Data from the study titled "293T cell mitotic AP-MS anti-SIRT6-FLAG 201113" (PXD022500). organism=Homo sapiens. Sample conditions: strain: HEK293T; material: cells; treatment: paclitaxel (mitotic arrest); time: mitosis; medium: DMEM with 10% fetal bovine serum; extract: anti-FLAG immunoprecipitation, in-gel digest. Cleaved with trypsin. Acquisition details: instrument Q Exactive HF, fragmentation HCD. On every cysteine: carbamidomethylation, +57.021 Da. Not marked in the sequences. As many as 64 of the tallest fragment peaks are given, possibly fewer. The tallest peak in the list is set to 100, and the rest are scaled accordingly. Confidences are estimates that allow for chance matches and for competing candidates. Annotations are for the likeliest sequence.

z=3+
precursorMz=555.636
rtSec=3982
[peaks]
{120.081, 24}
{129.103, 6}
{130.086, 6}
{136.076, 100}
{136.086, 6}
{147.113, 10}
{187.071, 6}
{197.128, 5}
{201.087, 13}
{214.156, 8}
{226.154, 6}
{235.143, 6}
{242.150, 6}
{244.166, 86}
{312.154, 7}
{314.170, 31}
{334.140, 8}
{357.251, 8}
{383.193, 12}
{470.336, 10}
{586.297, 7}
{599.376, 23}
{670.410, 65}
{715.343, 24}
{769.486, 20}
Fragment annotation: y1 +K (147.113), y2 +P (244.166), y3 +L (357.251), y4 +I (470.336), y5 +E (599.376), y6 +A (670.410), y7 +V (769.486), b2 +QL (242.150), y1-18 (129.103), y1-17 (130.086), y2-18 (226.154), b3-17 (312.154), b4-17 (383.193), b6-18 (586.297), b7-18 (715.343), a2 (214.156), int(GE) (187.071), int(AE) (201.087), int(AEI) (314.170), int(FGE) (334.140), imm F (120.081), imm Y (136.076)
Top candidate: QLSAFGEYVAEILPK
Confidence: high
Could also be: none
Mods: none
Formula: C78H121N17O23
Monoisotopic mass: 1663.8821 Da
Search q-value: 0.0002
Protein match: NADH dehydrogenase [ubiquinone] iron-sulfur protein 3, mitochondrial (NDUFS3, O75489)
Residues: 57-71
Protein's organism: Homo sapiens
Measured neutral mass: 1663.886 Da
Residues whose order the peaks leave open: Q1-L2, S3-Y8